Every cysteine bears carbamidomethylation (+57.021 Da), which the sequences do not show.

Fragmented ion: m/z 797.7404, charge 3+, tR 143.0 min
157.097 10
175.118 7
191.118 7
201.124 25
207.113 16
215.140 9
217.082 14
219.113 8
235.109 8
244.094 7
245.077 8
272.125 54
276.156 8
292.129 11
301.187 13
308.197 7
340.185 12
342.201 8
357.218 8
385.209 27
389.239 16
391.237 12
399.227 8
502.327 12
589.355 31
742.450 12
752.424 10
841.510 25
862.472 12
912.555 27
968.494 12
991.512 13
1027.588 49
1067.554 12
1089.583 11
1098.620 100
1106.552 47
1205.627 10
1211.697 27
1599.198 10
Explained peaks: [(276.156, "y2 +EK"), (389.239, "y3 +I"), (502.327, "y4 +I"), (589.355, "y5 +S"), (862.472, "y7 +CL"), (991.512, "y8 +E"), (1106.552, "y9 +D"), (1205.627, "y10 +V"), (219.113, "b2 +FA"), (191.118, "a2"), (308.197, "internal PPL")]
Candidate: FAPPLTITESEVDECLSIIEK
Match probability: 90%
Competing matches: none
Modifications: only the fixed ones | Chemical formula: C106H171N23O37S | Error: +2.8 ppm | Intensity explained: 24% | Cleavages seen: 9 of 20 | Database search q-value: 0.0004 | Measured neutral mass: 2390.199 Da | Order not shown by the fragments: F1-A2, P3-E11, C15-L16, E20-K21

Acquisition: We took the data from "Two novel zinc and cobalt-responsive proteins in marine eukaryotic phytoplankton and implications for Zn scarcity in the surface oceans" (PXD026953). Experimental condition: organism: Thalassiosira pseudonana; strain: CCMP1335; material: whole cells; treatment: cobalt added (no zinc); time: log phase; medium: EDTA-buffered trace metal seawater medium. Cleavage enzyme: trypsin. Mass spectrometer used: Q Exactive.